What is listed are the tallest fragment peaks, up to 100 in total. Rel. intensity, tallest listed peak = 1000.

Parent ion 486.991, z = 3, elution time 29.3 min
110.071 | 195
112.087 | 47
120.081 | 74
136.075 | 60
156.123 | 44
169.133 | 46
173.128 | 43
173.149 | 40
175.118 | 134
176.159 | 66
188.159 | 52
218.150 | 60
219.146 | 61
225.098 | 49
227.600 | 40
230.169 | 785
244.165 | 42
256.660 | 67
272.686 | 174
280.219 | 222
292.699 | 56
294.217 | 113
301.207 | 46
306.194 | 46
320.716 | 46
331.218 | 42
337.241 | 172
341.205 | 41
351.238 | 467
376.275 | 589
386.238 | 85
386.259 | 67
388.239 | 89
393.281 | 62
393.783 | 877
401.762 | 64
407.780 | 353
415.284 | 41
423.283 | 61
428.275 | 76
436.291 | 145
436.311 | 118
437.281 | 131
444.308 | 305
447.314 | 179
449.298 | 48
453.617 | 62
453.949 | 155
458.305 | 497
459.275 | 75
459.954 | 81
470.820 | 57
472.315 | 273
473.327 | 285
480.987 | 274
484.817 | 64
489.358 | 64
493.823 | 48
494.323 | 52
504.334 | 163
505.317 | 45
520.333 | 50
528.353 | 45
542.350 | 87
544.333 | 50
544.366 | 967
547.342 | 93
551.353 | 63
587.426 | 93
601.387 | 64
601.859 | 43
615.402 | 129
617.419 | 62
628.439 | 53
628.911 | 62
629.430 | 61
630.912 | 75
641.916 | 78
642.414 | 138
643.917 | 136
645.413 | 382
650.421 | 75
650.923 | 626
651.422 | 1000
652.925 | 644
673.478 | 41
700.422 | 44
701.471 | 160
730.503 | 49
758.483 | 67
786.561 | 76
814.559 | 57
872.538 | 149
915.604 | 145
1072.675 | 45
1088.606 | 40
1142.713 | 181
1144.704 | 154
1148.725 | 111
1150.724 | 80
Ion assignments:
- 376.275: y1 +K(tmt)
- 447.314: y2 +A
- 544.366: y3 +P
- 272.686: y3++
- 645.413: y4 +T
- 872.538: y6 +NI
- 587.426: b1 +(tmt)-K(tmt)
- 294.217: b1++
- 701.471: b2 +N
- 351.238: b2++
- 814.559: b3 +I
- 407.780: b3++
- 915.604: b4 +T
- 458.305: b4++
- 542.350: b6++ +PA
- 449.298: b4-H2O++
- 673.478: a2
- 786.561: a3
- 480.987: p-H2O+++
- 230.169: intact tag
Top hit: (tmt)-K(tmt)NITPAK(tmt)
P(correct): 99%
Formula: C58[13C]12H122N13[15N]3O16; Theoretical neutral mass: 1457.9538 Da; Intensity explained: 37%; Bonds covered: 6 of 6; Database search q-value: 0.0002; Source protein: Nucleolin (Ncl, P09405); Species: Mus musculus

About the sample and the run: Sampled organism(s): Mus musculus. Tissue lysis in RIPA, acetone precipitation, trypsin digestion, TMT11plex labelling, ZIC-HILIC glycopeptide enrichment; Vanquish Neo nanoLC, Orbitrap Exploris 240, DDA stepped HCD. Sample details: strain: C57BL/6N; sex: male and female mixed in TMT set. The enzyme used for digestion was trypsin. Precursors were fragmented using HCD; instrument: Orbitrap Exploris 240.